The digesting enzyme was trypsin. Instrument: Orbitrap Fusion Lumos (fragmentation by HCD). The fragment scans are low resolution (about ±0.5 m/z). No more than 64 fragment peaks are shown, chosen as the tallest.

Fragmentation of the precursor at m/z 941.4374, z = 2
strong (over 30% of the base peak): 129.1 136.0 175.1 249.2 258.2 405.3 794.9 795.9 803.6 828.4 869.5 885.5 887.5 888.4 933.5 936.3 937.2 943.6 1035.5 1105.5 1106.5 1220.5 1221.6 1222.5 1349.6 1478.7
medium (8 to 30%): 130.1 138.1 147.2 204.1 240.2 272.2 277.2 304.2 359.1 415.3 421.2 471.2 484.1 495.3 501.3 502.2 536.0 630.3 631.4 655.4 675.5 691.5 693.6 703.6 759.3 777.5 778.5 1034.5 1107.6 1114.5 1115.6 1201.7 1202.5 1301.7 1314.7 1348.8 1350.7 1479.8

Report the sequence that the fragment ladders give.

Precursor m/z 941.4374, charge 2+, neutral mass 1880.860 Da.

Here is the y series, read from the C-terminus and starting from water plus a proton (19.018):
y1 175.1: +156.1 = R
y3 501.3: +326.2 = a gap consistent with Y + Y
y4 630.3: +129.0 = E
y6 887.5: +257.2 = maybe A + W, or E + K/Q, or R + T; order not shown
y7 1034.5: +147.0 = F
y8 1105.5: +71.0 = A
y9 1220.5: +115.0 = D
y10 1348.8: +128.3 = K/Q
Spacing between the final y ion and MH+: 533.1 = an unread stretch

For the b series, read from the N-terminus and start from a proton (1.007):
b2 277.2: +276.2 = maybe E + F, or E + M(+15.99), or L/I + Y; order not shown
b3 405.3: +128.1 = K/Q
b? 777.5: +372.2 = a gap consistent with W + W

Given the precursor mass, the b ion at 405.3 and the y ion at 1348.8 break bonds that are 128.8 apart: E

That gives [276.2](K/Q)E(K/Q)DAF[257.2]E[326.2]R; these steps do not settle the rest.

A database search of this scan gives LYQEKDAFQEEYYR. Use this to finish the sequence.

276.2 Da is LY, whose residues add up to 276.147.
257.2 Da is QE, whose residues add up to 257.101.
326.2 Da is YY, whose residues add up to 326.127.
The whole peptide comes to 1880.858 Da, against 1880.860 measured.

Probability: 99%
Ion assignments:
136.0  imm Y
175.1  y1
249.2  a2
277.2  b2
405.3  b3
484.1  y3-NH3
501.3  y3
630.3  y4
691.5  b11++
759.3  y5 or b6-H2O
777.5  b6
803.6  y12++
887.5  y6
1034.5  y7
1105.5  y8
1106.5  b9-NH3
1107.6  b9-NH3 iso1
1202.5  y9-H2O
1220.5  y9
1348.8  y10